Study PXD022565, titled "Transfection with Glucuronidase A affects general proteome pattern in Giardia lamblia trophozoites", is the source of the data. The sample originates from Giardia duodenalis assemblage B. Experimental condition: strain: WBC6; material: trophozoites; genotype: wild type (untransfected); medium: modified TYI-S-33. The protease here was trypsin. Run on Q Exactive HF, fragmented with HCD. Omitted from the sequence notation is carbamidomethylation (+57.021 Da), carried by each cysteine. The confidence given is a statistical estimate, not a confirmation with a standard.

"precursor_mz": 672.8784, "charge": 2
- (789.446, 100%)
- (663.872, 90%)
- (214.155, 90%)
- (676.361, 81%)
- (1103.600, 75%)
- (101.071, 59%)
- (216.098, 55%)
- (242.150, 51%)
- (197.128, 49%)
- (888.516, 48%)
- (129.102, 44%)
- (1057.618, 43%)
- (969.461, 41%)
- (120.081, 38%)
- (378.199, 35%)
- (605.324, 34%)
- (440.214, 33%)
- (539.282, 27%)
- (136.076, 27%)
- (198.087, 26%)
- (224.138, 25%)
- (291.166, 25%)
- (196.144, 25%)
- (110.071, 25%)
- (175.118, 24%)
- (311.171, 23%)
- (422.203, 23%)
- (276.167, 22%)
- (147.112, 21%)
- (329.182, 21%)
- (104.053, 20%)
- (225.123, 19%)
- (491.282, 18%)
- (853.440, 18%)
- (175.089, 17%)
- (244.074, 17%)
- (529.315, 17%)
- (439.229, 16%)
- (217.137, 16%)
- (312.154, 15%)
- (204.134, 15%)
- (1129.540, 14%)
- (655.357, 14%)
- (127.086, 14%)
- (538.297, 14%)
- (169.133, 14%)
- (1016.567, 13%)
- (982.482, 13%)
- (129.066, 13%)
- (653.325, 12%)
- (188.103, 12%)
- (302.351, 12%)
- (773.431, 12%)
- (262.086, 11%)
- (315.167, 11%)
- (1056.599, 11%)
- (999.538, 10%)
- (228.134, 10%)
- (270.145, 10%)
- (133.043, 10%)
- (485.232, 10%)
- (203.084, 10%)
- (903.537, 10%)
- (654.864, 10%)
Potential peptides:
- QISQVIANLSSGK 50%
- QLSQVIANLSSGK 50%
Neutral mass: 1343.742 Da
Assignments (top candidate):
* 101.07 = a1
* 129.10 = y1-H2O
* 147.11 = y1
* 188.10 = internal SQ-CO
* 198.09 = internal SQ-H2O
* 204.13 = y2
* 214.16 = a2
* 216.10 = internal SQ
* 224.14 = b2-H2O
* 225.12 = b2-NH3
* 228.13 = internal QV
* 242.15 = b2
* 291.17 = y3
* 311.17 = b3-H2O
* 312.15 = b3-NH3
* 315.17 = internal SQV
* 329.18 = b3
* 378.20 = y4
* 439.23 = b4-H2O
* 440.21 = b4-NH3
* 491.28 = y5
* 538.30 = b5-H2O
* 539.28 = b5-NH3
* 605.32 = y6
* 663.87 = precursor-H2O^2+
* 676.36 = y7
* 789.45 = y8
* 888.52 = y9
* 999.54 = y10-NH3
* 1016.57 = y10
* 1103.60 = y11